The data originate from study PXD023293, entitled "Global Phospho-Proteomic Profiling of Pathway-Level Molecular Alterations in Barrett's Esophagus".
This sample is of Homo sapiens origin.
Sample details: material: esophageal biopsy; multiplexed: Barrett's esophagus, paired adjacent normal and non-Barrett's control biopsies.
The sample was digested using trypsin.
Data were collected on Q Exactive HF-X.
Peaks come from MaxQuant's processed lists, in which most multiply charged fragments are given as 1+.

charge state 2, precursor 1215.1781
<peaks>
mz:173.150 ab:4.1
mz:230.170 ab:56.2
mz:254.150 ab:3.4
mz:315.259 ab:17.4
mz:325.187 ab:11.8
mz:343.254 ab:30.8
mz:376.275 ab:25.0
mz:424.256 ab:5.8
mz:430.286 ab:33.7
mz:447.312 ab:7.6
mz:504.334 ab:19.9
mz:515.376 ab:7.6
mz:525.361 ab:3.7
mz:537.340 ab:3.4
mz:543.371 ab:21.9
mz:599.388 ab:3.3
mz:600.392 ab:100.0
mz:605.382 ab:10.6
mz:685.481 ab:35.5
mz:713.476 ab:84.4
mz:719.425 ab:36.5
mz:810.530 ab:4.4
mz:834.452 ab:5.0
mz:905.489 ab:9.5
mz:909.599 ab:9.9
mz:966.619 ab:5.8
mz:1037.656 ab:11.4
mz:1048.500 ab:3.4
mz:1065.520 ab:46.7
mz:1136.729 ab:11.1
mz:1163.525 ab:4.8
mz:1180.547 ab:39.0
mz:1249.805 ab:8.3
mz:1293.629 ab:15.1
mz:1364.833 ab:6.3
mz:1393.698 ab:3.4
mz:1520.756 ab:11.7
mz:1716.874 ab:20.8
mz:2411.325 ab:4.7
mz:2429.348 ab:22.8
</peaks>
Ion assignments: 376.275 [y1], 447.312 [y2], 504.334 [y3], 605.382 [y4], 719.425 [y5], 834.452 [y6], 905.489 [y7], 1065.520 [y8], 1180.547 [y9], 1293.629 [y10], 1520.756 [y13], 1716.874 [y15], 343.254 [b1], 430.286 [b2], 543.371 [b3], 600.392 [b4], 713.476 [b5], 810.530 [b6], 909.599 [b7], 966.619 [b8], 1037.656 [b9], 1136.729 [b10], 1249.805 [b11], 1364.833 [b12], 1048.500 [y8-NH3], 1163.525 [y9-NH3], 525.361 [b3-H2O], 315.259 [a1], 515.376 [a3], 685.481 [a5], 2429.348 [prec], 254.150 [PVG internal], 325.187 [PVGA internal], 424.256 [PVGAV internal], 537.340 [PVGAVI internal], 230.170 [tag ion]
Ranked matches:
1) (+229.16)-ISLGLPVGAVIN(+0.98)C(+57.02)ADNTGAK(+229.16), 99%
Molecular formula: C100[13C]8H183N25[15N]2O33S; Precursor error: +0.6 ppm; Bond coverage: 19 of 19; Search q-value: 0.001; Organism: Homo sapiens; Neutral mass: 2428.342 Da; Residues whose order the peaks leave open: none